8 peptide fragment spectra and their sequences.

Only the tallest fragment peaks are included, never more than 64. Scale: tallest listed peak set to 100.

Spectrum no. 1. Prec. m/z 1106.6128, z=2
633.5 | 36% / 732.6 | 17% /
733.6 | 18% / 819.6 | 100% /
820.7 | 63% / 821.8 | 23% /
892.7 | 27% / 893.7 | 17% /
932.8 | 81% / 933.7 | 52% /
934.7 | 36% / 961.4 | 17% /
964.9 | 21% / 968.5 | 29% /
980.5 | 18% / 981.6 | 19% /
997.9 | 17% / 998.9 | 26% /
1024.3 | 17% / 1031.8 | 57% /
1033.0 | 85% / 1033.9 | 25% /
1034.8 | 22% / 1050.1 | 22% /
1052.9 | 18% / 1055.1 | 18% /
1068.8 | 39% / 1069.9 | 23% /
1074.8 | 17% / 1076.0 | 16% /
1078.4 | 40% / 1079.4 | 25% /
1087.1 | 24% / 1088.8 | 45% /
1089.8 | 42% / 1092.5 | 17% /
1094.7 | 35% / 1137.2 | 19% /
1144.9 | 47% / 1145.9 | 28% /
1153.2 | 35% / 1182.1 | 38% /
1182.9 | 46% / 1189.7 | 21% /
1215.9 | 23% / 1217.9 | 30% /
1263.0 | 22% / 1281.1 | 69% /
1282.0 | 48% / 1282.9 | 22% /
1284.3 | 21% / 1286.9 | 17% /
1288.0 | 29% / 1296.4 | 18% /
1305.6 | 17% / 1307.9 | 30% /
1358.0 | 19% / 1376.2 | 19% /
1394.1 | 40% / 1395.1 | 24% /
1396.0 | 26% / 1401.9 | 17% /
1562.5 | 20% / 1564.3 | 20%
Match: INAITAAAEAAALVLSVDETIR (prob. 90%)
Mass error: -0.0 ppm
Interpreted peaks:
m/z 633.5: y5
m/z 732.6: y6
m/z 819.6: y7
m/z 820.7: y7 isotope
m/z 932.8: y8
m/z 933.7: y8 isotope
m/z 997.9: b11
m/z 1031.8: y9
m/z 1068.8: b12
m/z 1069.9: b12 isotope
m/z 1144.9: y10
m/z 1145.9: y10 isotope
m/z 1182.1: b13
m/z 1215.9: y11
m/z 1263.0: b14-H2O
m/z 1281.1: b14
m/z 1282.0: b14 isotope
m/z 1286.9: y12
m/z 1358.0: y13
m/z 1394.1: b15
m/z 1395.1: b15 isotope

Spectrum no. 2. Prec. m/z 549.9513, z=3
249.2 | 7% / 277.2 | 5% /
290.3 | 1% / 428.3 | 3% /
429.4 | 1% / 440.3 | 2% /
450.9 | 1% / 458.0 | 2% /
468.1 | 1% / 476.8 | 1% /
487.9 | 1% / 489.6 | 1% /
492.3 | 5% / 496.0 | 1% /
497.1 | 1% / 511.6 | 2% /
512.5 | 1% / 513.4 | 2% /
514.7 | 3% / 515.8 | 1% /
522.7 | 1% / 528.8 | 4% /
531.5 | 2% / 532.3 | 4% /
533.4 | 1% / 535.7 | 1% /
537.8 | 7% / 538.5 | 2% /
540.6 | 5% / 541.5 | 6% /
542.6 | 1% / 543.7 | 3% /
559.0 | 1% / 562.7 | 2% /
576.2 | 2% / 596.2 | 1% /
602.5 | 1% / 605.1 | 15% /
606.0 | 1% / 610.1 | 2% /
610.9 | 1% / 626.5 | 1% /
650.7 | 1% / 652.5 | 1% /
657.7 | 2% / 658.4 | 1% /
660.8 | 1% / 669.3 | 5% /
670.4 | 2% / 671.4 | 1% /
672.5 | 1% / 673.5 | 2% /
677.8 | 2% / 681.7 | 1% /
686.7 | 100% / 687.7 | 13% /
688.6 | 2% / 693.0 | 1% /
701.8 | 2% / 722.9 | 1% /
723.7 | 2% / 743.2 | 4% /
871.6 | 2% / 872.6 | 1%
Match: YIYPNEELLSAHAK (prob. 90%)
Mass error: +1.0 ppm
Interpreted peaks:
m/z 249.2: a2
m/z 277.2: b2
m/z 440.3: b3
m/z 605.1: y11++
m/z 686.7: y12++

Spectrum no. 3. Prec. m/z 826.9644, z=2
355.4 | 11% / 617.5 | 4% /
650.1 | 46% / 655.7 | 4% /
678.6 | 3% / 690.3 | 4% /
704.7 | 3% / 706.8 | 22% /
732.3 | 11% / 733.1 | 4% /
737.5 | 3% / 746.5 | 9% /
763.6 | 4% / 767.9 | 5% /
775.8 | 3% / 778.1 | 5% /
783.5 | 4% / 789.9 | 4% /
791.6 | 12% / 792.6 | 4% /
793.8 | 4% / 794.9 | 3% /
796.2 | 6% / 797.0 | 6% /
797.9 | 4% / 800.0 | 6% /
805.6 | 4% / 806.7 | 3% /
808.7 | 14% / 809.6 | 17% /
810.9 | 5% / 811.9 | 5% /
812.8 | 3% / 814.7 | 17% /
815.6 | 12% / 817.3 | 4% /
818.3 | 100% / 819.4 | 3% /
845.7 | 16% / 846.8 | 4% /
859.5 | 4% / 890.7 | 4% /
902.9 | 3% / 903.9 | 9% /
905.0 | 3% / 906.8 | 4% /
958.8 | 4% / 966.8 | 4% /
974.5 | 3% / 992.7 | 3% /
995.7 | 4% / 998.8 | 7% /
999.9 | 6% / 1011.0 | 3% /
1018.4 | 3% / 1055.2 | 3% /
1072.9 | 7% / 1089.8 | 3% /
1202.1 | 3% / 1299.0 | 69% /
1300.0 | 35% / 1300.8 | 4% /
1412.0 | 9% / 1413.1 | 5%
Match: QLLPENIVESELLR (prob. 99%)
Mass error: -0.1 ppm
Interpreted peaks:
m/z 355.4: b3
m/z 617.5: y5
m/z 650.1: y11++
m/z 678.6: b6-NH3
m/z 706.8: y12++
m/z 746.5: y6
m/z 791.6: b7-NH3
m/z 792.6: b7-NH3 isotope
m/z 808.7: b7
m/z 818.3: prec-H2O++
m/z 845.7: y7
m/z 846.8: y7 isotope
m/z 890.7: b8-NH3
m/z 958.8: y8
m/z 1072.9: y9
m/z 1299.0: y11
m/z 1300.0: y11 isotope
m/z 1412.0: y12
m/z 1413.1: y12 isotope

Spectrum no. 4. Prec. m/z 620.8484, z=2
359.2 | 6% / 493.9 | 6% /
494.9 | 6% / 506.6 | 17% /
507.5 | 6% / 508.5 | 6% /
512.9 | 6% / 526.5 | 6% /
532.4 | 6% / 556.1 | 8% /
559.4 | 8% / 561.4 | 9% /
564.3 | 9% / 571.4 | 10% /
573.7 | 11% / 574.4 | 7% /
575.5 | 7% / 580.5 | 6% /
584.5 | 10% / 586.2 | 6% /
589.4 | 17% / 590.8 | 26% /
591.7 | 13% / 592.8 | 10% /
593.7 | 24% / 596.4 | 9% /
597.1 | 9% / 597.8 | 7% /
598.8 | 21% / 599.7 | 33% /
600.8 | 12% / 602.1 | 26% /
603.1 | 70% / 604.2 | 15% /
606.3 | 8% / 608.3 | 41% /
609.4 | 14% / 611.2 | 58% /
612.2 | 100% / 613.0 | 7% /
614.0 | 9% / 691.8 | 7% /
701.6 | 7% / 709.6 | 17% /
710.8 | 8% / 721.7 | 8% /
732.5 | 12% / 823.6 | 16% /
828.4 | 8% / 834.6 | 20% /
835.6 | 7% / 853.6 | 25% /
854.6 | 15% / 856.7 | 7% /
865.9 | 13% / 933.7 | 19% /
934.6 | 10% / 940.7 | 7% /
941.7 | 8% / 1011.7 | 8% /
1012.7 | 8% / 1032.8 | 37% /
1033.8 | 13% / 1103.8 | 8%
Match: HAVVISSTDLAK (prob. 90%)
Mass error: -0.0 ppm
Interpreted peaks:
m/z 589.4: b6-H2O
m/z 612.2: prec-H2O++
m/z 721.7: y7
m/z 834.6: y8
m/z 835.6: y8 isotope
m/z 933.7: y9
m/z 934.6: y9 isotope
m/z 1032.8: y10
m/z 1033.8: y10 isotope
m/z 1103.8: y11

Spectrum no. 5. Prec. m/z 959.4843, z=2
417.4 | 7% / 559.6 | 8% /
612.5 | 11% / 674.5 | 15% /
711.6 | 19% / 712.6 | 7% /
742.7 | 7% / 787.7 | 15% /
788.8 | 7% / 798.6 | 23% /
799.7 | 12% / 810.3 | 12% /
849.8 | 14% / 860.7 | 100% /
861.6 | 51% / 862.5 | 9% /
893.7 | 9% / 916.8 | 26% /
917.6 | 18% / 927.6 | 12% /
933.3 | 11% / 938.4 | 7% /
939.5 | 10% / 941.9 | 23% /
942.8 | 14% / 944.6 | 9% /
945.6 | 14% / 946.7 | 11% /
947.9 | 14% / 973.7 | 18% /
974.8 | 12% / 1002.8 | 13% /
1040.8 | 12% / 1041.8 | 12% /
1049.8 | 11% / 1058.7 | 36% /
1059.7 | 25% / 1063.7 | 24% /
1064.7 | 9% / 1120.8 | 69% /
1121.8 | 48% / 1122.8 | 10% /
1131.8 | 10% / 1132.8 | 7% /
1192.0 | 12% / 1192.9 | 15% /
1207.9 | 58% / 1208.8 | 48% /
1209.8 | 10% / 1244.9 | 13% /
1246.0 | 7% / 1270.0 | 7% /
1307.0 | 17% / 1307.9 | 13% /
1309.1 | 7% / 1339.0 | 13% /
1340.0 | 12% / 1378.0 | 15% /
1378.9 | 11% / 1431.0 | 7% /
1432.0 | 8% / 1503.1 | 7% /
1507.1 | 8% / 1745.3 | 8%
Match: YGPFDFAFIPIGAYSPR (prob. 90%)
Mass error: +4.1 ppm
Interpreted peaks:
m/z 798.6: b7
m/z 799.7: b7 isotope
m/z 849.8: y15++
m/z 860.7: y8
m/z 861.6: y8 isotope
m/z 927.6: b8-H2O
m/z 945.6: b8
m/z 973.7: y9
m/z 974.8: y9 isotope
m/z 1040.8: b9-H2O
m/z 1058.7: b9
m/z 1059.7: b9 isotope
m/z 1120.8: y10
m/z 1121.8: y10 isotope
m/z 1339.0: y12
m/z 1340.0: y12 isotope

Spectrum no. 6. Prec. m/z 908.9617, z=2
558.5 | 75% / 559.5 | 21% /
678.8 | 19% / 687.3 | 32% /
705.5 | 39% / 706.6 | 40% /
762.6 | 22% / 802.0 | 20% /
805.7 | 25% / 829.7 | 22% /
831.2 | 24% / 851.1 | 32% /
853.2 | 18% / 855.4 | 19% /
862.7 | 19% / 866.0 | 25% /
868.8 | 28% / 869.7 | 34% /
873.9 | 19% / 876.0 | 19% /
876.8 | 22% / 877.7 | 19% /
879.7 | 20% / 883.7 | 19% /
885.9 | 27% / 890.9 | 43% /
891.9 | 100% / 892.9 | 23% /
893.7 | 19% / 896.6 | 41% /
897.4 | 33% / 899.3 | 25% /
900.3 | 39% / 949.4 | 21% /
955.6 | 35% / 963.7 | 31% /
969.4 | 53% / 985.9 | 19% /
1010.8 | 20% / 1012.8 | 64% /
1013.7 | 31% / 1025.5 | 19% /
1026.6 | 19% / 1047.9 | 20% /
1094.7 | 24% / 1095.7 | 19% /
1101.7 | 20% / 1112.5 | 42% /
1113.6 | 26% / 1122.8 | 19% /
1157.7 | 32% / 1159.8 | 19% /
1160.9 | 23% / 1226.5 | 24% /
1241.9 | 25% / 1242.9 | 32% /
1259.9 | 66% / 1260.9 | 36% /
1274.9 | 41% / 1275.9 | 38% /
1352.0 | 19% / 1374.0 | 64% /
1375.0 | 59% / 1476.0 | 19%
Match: GVTSVVDFGSYFPGGSIK (prob. 99%)
Mass error: +2.5 ppm
Interpreted peaks:
m/z 558.5: y6
m/z 559.5: y6 isotope
m/z 705.5: y7
m/z 805.7: b8
m/z 831.2: y16++
m/z 862.7: b9
m/z 868.8: y8
m/z 900.3: prec-H2O++
m/z 955.6: y9
m/z 1012.8: y10
m/z 1013.7: y10 isotope
m/z 1094.7: b11-H2O
m/z 1095.7: b11-H2O isotope
m/z 1112.5: b11
m/z 1113.6: b11 isotope
m/z 1159.8: y11
m/z 1241.9: b12-H2O
m/z 1259.9: b12
m/z 1260.9: b12 isotope
m/z 1274.9: y12
m/z 1275.9: y12 isotope
m/z 1374.0: y13
m/z 1375.0: y13 isotope

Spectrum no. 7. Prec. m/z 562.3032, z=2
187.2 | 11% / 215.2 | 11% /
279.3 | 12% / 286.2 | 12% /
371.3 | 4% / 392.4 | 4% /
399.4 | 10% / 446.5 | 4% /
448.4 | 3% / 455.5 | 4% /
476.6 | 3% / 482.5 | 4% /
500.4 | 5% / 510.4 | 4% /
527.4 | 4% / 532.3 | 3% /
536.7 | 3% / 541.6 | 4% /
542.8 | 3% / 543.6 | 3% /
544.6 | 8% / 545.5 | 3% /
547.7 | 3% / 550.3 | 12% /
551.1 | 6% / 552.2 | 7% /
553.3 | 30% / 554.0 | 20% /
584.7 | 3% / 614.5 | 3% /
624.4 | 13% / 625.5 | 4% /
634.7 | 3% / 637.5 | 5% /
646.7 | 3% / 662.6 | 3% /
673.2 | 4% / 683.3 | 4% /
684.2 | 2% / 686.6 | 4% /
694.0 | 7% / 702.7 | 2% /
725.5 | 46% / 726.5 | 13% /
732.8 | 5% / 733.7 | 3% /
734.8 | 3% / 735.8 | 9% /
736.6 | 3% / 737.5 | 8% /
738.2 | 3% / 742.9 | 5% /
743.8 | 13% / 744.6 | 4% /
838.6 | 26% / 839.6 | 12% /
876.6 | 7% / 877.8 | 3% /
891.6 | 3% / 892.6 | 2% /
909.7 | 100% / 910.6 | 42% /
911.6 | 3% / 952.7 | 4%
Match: TLALTNFDTK (prob. 99%)
Mass error: -0.2 ppm
Interpreted peaks:
m/z 187.2: a2
m/z 215.2: b2
m/z 286.2: b3
m/z 371.3: a4
m/z 399.4: b4
m/z 482.5: b5-H2O
m/z 500.4: b5
m/z 510.4: y4
m/z 553.3: prec-H2O++
m/z 614.5: b6
m/z 624.4: y5
m/z 625.5: y5 isotope
m/z 725.5: y6
m/z 726.5: y6 isotope
m/z 838.6: y7
m/z 839.6: y7 isotope
m/z 876.6: b8
m/z 877.8: b8 isotope
m/z 891.6: y8-H2O
m/z 909.7: y8
m/z 910.6: y8 isotope

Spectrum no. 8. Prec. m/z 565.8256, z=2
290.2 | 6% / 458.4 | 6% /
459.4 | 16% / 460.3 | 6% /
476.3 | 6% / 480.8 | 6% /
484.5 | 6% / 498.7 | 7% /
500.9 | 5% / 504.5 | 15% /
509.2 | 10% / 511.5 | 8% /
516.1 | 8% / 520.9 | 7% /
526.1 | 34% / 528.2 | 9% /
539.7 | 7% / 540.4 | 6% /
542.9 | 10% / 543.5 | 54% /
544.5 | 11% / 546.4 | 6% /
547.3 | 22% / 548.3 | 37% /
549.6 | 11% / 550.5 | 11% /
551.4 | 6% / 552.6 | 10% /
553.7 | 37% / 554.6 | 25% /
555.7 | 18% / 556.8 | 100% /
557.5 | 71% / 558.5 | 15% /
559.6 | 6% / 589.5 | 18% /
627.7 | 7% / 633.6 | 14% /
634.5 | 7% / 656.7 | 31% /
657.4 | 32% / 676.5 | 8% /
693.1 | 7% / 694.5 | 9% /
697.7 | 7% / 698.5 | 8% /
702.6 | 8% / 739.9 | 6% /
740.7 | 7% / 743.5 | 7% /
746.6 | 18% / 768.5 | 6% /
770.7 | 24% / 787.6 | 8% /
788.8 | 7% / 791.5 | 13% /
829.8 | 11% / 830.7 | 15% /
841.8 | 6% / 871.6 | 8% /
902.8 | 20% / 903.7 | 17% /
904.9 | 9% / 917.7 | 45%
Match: GLTILELTDR (prob. 95%)
Mass error: +2.1 ppm
Interpreted peaks:
m/z 290.2: y2
m/z 504.5: y4
m/z 556.8: prec-H2O++
m/z 627.7: b6
m/z 633.6: y5
m/z 634.5: y5 isotope
m/z 740.7: b7
m/z 746.6: y6

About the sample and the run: The sample material stems from Selaginella moellendorffii. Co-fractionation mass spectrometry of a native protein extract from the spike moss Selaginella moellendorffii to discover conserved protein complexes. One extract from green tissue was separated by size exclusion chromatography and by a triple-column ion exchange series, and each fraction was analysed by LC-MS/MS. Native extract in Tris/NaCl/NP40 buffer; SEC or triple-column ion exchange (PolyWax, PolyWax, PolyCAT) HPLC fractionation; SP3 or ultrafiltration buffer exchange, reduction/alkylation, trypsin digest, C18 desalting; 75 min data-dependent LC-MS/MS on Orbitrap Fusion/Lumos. Digestion protease: trypsin. Instrument used: Orbitrap Fusion Lumos. The fragment scans are low resolution (about ±0.5 m/z).